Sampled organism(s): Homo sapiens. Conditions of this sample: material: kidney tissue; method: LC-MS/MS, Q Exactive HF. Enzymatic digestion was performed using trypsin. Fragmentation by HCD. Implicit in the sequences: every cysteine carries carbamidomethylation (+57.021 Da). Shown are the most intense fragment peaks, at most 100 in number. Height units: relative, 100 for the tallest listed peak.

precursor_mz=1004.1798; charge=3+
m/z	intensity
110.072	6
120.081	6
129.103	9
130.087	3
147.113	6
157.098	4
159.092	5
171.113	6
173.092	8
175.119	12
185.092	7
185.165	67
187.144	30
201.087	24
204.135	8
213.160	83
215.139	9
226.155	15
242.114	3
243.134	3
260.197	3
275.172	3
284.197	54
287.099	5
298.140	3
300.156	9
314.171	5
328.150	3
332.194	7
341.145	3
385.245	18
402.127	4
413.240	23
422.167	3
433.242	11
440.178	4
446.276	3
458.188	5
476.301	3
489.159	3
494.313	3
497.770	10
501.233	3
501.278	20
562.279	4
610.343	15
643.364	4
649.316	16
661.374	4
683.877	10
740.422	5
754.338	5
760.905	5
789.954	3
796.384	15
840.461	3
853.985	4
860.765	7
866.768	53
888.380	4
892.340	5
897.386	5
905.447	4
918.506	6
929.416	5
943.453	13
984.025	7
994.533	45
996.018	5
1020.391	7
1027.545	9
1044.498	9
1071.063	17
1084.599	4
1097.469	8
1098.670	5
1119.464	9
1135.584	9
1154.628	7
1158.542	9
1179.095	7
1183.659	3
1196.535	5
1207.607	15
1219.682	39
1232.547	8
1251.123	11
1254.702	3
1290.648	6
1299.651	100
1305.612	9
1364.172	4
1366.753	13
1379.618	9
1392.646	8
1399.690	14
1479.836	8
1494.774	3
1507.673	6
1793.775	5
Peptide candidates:
1. LVAEPSGSESSMEQVLFPKPGPLEPTQR, 0.99
Intensity explained: 65%
Backbone bonds with an ion: 20 of 27
Order not fixed by the main ion series: L1-V2, P18-K19, P20-G21, P22-E24, P25-Q27
Ion assignments: y(1) (175.119), y(4) (501.278), y(7) (840.461), y(9) (994.533), y(9)++ (497.770), y(11) (1219.682), y(11)++ (610.343), y(12) (1366.753), y(12)++ (683.877), y(13) (1479.836), y(13)++ (740.422), y(14)++ (789.954), y(15)++ (853.985), y(16)++ (918.506), y(17)++ (984.025), y(18)++ (1027.545), y(19)++ (1071.063), y(20)++ (1135.584), y(21)++ (1179.095), y(22)++ (1207.607), y(23)++ (1251.123), y(24)++ (1299.651), y(25)++ (1364.172), y(26)++ (1399.690), b(2) (213.160), b(3) (284.197), b(4) (413.240), y(24)-H2O++ (1290.648), a(2) (185.165), a(4) (385.245), int(PS-CO) (157.098), int(VA) (171.113), int(AE-CO) (173.092), int(PS) (185.092), int(AE) (201.087), int(LE-CO) (215.139), int(PK) (226.155), int(PSG) (242.114), int(LE) (243.134), int(AEP) (298.140), int(VAE) (300.156), int(EPT) (328.150), int(PSGSE) (458.188), imm(F) (120.081)